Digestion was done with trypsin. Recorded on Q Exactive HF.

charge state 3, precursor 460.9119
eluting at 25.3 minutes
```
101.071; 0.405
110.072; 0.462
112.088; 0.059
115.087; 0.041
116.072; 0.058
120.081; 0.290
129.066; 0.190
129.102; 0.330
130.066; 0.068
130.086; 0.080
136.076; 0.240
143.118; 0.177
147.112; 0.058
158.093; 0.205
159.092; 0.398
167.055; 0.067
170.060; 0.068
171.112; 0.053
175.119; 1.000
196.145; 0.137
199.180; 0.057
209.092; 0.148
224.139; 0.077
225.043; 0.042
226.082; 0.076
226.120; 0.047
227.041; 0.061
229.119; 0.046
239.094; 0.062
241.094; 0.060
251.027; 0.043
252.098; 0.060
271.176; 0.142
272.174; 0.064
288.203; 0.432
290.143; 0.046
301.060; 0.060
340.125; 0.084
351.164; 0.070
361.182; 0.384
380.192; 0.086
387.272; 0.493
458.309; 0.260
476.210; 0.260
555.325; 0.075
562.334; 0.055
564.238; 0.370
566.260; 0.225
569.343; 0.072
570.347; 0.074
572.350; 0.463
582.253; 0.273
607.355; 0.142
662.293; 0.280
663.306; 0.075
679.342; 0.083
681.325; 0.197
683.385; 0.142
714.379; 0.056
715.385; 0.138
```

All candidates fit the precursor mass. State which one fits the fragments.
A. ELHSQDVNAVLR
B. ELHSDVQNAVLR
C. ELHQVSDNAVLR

ELHSDVQNAVLR, choice B. Number of matched b and y ions: 6 for A, 8 for B and 6 for C.

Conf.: confident, 99%
Peak identities: y1 +R 175.119, y2 +L 288.203, y3 +V 387.272, y4 +A 458.309, y5 +N 572.350, b3 +ELH 380.192, b5 +SD 582.253, b6 +V 681.325, y1-NH3 158.093, y2-NH3 271.176, y5-NH3 555.325, y6-NH3 683.385, b5-H2O 564.238, b6-H2O 663.306, int(AV-CO) 143.118, int(AV) 171.112, int(HSD) 340.125, imm Q 101.071, imm H 110.072, imm R-NH3 112.088
Likely also present: KHVEILWDGER (3+), giving y3 361.182, y4 476.210, b5 607.355, y5 662.293